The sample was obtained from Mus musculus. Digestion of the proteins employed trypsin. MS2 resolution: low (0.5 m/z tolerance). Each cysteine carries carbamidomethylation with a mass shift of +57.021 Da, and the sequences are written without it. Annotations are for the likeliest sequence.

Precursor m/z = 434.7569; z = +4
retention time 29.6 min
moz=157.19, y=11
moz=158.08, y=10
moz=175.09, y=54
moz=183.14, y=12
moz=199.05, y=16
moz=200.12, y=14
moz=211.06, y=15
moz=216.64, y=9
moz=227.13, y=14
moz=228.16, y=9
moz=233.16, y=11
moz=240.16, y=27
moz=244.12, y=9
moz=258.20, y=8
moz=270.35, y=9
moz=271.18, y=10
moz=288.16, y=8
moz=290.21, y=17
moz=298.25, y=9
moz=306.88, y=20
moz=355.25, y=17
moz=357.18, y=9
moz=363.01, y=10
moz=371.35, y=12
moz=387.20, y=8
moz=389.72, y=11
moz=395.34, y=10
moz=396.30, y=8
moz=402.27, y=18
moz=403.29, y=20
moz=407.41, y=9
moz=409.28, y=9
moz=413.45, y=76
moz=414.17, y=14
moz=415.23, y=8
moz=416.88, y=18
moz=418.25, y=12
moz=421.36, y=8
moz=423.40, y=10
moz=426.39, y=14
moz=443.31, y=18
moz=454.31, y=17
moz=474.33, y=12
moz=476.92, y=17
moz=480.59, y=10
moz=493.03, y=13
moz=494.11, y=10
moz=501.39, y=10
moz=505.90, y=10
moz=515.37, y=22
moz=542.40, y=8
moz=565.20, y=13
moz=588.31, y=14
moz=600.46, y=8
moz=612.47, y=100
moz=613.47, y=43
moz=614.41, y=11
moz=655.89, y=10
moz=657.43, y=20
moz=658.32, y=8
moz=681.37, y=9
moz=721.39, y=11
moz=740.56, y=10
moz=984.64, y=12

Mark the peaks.
175.09: y1 +R, 288.16: y2 +I, 402.27: y3 +N, 515.37: y4 +L, 612.47: y5 +P, 306.88: y5^2+, 740.56: y6 +K, 984.64: y8 +DE, 493.03: y8^2+, 542.40: y9^2+ +V, 655.89: y11^2+ +KV, 271.18: y2-17, 183.14: b2-17, 409.28: b4-17, 426.39: b4 or y7-18^2+, 613.47: y5 iso1

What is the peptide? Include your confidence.
AKPEKVVDEKPLNIR (prob. 0.99)

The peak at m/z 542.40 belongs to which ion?
What appears at m/z 542.40 is y9^2+, namely the last 9 residues (VDEKPLNIR), charge 2+.

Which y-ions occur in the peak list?
y1, y2, y3, y4, y5, y6, y8, y9 and y11.

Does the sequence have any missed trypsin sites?
1, after K5.